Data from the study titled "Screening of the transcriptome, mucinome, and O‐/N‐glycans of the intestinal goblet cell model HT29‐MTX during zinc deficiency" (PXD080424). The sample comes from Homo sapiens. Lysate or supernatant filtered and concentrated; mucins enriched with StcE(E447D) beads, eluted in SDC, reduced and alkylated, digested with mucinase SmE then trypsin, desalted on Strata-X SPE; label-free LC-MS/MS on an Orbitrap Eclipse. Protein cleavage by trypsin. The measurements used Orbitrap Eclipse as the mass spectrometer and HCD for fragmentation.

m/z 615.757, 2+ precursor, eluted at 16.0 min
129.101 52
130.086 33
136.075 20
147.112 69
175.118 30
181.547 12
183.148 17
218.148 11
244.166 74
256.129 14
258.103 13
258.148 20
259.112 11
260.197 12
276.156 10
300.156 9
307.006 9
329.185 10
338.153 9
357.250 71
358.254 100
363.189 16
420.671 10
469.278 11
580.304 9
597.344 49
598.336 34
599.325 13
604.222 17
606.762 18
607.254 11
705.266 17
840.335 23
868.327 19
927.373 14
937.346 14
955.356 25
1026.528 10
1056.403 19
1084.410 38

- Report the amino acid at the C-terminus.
  Lysine, i.e. K.

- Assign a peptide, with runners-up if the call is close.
  GC[+57.0215]DRDTYSEK, confident

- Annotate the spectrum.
  - 129.101: y1-H2O
- 130.086: y1-NH3
- 136.075: imm. Y
- 147.112: y1
- 258.148: y2-H2O
- 276.156: y2
- 363.189: y3
- 604.222: b5
- 606.762: parent-H2O++
- 607.254: parent-NH3++
- 705.266: b6
- 840.335: a7
- 868.327: b7
- 937.346: b8-H2O
- 955.356: b8
- 1056.403: a9
- 1084.410: b9

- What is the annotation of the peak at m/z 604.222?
  Peak at m/z 604.222, assigned b5: the first 5 residues (GCDRD), charge 1+.

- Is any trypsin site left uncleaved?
  The missed-cleavage count is 1, with no cut after R4.